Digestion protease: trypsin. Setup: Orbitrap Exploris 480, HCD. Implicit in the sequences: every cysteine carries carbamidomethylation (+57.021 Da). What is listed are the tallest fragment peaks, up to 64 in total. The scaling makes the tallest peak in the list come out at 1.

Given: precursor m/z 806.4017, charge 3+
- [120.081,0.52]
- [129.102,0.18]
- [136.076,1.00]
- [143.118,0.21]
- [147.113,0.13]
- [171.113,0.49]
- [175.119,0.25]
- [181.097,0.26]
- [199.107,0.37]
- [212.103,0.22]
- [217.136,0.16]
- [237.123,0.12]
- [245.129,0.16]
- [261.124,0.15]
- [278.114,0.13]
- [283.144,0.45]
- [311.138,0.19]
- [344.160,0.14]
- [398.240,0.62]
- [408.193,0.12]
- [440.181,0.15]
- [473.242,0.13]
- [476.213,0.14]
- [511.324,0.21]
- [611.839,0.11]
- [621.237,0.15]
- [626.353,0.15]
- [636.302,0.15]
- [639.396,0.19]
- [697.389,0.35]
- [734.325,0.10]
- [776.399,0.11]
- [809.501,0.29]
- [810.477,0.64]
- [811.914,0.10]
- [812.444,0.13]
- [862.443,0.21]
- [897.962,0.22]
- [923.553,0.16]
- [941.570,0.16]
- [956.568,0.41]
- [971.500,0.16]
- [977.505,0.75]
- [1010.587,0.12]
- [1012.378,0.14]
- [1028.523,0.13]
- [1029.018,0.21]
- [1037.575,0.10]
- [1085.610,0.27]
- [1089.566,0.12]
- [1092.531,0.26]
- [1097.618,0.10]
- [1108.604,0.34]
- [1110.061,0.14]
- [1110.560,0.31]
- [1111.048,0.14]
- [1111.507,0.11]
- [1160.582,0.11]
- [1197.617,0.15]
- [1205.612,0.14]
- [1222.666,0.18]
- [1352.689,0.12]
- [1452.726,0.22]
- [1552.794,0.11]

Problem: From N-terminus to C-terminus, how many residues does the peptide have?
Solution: A total of 21 residues.

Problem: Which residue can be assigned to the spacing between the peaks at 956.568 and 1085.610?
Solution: The separation is 129.042, consistent with glutamate (E) at residue mass 129.043.

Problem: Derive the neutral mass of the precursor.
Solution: 2416.183 Da, calculated as (m/z − 1.00728) × 3.

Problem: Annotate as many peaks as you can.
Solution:
175.119 y1
639.396 y5
809.501 y7
956.568 y8
1085.610 y9
1222.666 y10
611.839 y10 2+
1452.726 y12
776.399 y13 2+
811.914 y14 2+
862.443 y15 2+
897.962 y16 2+
971.500 y17 2+
1028.523 y18 2+
1110.061 y19 2+
1160.582 y20 2+
199.107 b2
476.213 b4
181.097 b2-H2O
344.160 b3-H2O
171.113 a2
278.114 int. YN
120.081 F immonium
136.076 Y immonium
1029.018 y18 2+ M+1
1110.560 y19 2+ M+1

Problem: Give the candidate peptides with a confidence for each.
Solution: {"PTYNFATAVDDHEFGITHILR": "high"}

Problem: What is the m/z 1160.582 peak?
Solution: The m/z 1160.582 peak is y20 2+, meaning the last 20 residues (TYNFATAVDDHEFGITHILR), charge 2+.

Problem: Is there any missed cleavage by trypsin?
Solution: Missed cleavages: none.